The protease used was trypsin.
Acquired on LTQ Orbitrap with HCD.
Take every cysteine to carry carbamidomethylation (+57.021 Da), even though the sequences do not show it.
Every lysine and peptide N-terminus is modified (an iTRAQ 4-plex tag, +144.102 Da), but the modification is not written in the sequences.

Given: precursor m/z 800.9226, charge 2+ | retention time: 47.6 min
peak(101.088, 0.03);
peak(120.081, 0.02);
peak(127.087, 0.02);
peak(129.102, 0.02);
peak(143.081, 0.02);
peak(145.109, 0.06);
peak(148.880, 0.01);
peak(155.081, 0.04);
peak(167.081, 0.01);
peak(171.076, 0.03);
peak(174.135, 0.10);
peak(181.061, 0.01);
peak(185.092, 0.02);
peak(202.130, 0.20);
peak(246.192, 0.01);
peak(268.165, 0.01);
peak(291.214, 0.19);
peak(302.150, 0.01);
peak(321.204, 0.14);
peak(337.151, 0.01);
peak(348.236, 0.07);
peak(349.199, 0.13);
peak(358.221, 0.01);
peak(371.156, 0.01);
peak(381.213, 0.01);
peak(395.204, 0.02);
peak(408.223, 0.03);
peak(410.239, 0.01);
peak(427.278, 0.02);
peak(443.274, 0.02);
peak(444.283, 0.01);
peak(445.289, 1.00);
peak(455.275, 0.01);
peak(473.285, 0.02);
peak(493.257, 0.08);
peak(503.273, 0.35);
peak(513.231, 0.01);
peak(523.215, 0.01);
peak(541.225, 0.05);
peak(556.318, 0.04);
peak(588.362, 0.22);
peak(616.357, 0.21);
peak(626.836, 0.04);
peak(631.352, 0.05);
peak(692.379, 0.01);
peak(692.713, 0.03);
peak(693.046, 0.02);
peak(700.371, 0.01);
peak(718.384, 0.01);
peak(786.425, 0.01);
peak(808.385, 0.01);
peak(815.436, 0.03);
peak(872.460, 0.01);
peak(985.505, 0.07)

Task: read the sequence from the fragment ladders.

A neutral mass of 1599.831 Da follows from the precursor at m/z 800.9226 with charge 2+.

The y ladder begins at 19.018 (water plus a proton) and is read from the C-terminus:
y1 291.214: +272.196 = K(+144.10)
y2 348.236: +57.022 = G
y3 445.289: +97.053 = P
y(n) 631.352: +186.063 = a gap that could be W, or A + D, or E + G
y(n) 718.384: +87.032 = S
y(n) 815.436: +97.052 = P
y(n) 872.460: +57.024 = G
y(n) 985.505: +113.045 = P(+15.99)
Remainder from the last y ion to MH+: 615.33 = an unassigned stretch

Start at 1.007 (a proton) and follow the b series from the N-terminus:
b1 202.130: +201.123 = G with the terminal +144.10
b2 349.199: +147.069 = F
b4 503.273: +154.074 = a gap that could be G + P
b5 616.357: +113.084 = L/I
b(n) 786.425: +170.068 = an unassigned stretch

What the steps support is GF[gap 154.074]LP[+15.9949]GPS[gap 186.063]PGK; they leave the rest open. Any L could be I.

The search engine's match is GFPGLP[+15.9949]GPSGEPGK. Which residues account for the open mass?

PG accounts for the 154.074 gap (calc. 154.074).
GE accounts for the 186.063 gap (calc. 186.064).
Peptide mass: 1599.850 Da (calculated).

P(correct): 0.90
Fragment matches: imm. F = 120.081; internal PG-CO = 127.087; internal P[+15.9949]G-CO = 143.081; tag ion = 145.109; internal PG = 155.081; internal PS-H2O = 167.081; internal P[+15.9949]G = 171.076; a1 = 174.135; internal PS = 185.092; b1 = 202.130; internal PGL = 268.165; y1 = 291.214; internal FPG = 302.150; a2 = 321.204; y2 = 348.236; b2 = 349.199; internal PSGE = 371.156; internal PGLP[+15.9949] = 381.213; y7 2+ = 408.223; y3-H2O = 427.278; y3 = 445.289; y9 2+ = 493.257; b4 = 503.273; internal P[+15.9949]GPSGE = 541.225; y4-H2O = 556.318; a5 = 588.362; b5 = 616.357; y12 2+ = 626.836; y5 = 631.352; y13 2+ = 700.371; y6 = 718.384; b7 = 786.425; y7 = 815.436; y8 = 872.460; y9 = 985.505